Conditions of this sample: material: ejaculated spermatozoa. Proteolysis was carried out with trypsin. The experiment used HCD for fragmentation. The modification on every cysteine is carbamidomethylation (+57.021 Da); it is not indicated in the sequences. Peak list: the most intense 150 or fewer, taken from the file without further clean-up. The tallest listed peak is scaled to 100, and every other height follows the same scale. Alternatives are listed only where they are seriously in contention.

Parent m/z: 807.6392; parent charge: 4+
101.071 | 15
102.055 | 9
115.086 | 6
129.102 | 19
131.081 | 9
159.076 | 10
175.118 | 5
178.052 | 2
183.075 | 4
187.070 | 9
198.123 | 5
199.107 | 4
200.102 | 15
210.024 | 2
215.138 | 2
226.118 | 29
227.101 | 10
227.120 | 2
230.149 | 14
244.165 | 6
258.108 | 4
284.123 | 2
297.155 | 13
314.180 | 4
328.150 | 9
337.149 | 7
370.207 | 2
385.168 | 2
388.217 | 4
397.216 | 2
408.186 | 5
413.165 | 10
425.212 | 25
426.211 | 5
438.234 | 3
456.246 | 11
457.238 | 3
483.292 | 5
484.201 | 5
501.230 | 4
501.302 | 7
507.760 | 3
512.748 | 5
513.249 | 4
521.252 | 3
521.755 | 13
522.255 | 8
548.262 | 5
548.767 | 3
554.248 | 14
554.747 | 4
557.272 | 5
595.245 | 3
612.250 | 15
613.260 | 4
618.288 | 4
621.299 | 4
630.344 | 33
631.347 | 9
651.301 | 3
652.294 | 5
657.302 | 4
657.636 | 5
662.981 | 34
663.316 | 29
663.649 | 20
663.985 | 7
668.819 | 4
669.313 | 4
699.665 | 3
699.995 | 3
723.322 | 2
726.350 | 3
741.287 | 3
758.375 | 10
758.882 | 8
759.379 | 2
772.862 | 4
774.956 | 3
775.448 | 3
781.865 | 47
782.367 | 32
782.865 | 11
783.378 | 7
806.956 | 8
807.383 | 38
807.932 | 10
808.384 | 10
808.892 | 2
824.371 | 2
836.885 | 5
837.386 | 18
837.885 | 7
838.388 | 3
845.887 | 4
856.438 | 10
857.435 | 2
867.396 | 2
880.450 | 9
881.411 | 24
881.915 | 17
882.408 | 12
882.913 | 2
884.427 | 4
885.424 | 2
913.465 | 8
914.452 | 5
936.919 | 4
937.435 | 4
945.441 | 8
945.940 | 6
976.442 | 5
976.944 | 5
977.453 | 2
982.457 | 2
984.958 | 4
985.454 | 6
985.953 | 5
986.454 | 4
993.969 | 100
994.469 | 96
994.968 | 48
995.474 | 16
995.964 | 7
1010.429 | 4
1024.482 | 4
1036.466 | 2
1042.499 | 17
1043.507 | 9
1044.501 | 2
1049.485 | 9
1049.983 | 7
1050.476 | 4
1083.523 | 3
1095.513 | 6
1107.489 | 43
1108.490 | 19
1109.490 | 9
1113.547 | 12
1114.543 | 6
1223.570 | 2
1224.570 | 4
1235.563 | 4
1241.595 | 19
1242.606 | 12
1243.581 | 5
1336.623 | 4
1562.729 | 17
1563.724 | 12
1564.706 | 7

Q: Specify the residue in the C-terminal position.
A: The residue is arginine (R).

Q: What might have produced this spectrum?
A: SATKLEPEGEAQPQAQPETKPEGTAMQMSR
How sure: secure, 99%

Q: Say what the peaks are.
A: 101.071 is imm(Q), 102.055 is imm(E), 131.081 is a2, 159.076 is b2, 175.118 is y1, 187.070 is EG internal, 198.123 is QP-28 internal, 199.107 is EP-28 internal, 200.102 is AQ internal, 226.118 is QP internal, 227.101 is EP internal, 227.120 is QP internal isotope, 230.149 is TK internal, 258.108 is GEA internal, 284.123 is PEG internal, 297.155 is AQP internal, 328.150 is PET internal, 370.207 is b4-18, 385.168 is PEGT internal, 388.217 is b4, 413.165 is EPEG internal, 425.212 is AQPQ internal, 456.246 is PETK internal, 457.238 is b9^2, 483.292 is b5-18, 484.201 is PEGEA internal, 501.302 is b5, 512.748 is b10-18^2, 513.249 is b10-18^2 isotope, 521.252 is y4, 521.755 is b10^2, 522.255 is b10^2 isotope, 548.262 is b11-18^2, 548.767 is b11-18^2 isotope, 554.248 is y10^2, 554.747 is y10^2 isotope, 557.272 is b11^2, 618.288 is y11^2, 621.299 is b12^2, 630.344 is b6, 631.347 is b6 isotope, 652.294 is y5, 662.981 is y18^3, 663.316 is y18^3 isotope, 663.649 is y18^3 2nd isotope, 663.985 is y18^3 3rd isotope, 668.819 is y12^2, 723.322 is y6, 772.862 is y14-18^2, 781.865 is y14^2, 782.367 is y14^2 isotope, 782.865 is y14^2 2nd isotope, 824.371 is y7, 836.885 is y15-18^2, 837.386 is y15-17^2, 837.885 is y15-17^2 isotope, 838.388 is y15-17^2 2nd isotope, 845.887 is y15^2, 856.438 is b8, 857.435 is b8 isotope, 913.465 is b9, 936.919 is y17-17^2, 937.435 is b18-18^2, 945.441 is y17^2, 945.940 is y17^2 isotope, 984.958 is y18-18^2, 985.454 is y18-17^2, 985.953 is y18-17^2 isotope, 986.454 is y18-17^2 2nd isotope, 993.969 is y18^2, 994.469 is y18^2 isotope, 994.968 is y18^2 2nd isotope, 995.474 is y18^2 3rd isotope, 1010.429 is y9, 1024.482 is b10-18, 1042.499 is b10, 1043.507 is b10 isotope, 1044.501 is b10 2nd isotope, 1049.485 is y19-17^2, 1049.983 is y19-17^2 isotope, 1050.476 is y19-17^2 2nd isotope, 1095.513 is b11-18, 1107.489 is y10, 1108.490 is y10 isotope, 1109.490 is y10 2nd isotope, 1113.547 is b11, 1114.543 is b11 isotope, 1224.570 is b12-17, 1241.595 is b12, 1242.606 is b12 isotope, 1336.623 is y12, 1562.729 is y14, 1563.724 is y14 isotope

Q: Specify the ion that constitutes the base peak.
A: The ion y18^2 gives the peak at m/z 993.969; it corresponds to the last 18 residues (PQAQPETKPEGTAMQMSR), charge 2+.

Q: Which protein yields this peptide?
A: Testis-specific serine/threonine-protein kinase 1 (TSSK1B, Q9BXA7), residues 308 to 337.

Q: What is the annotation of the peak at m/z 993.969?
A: The signal at m/z 993.969 is annotated y18^2: the last 18 residues (PQAQPETKPEGTAMQMSR), charge 2+.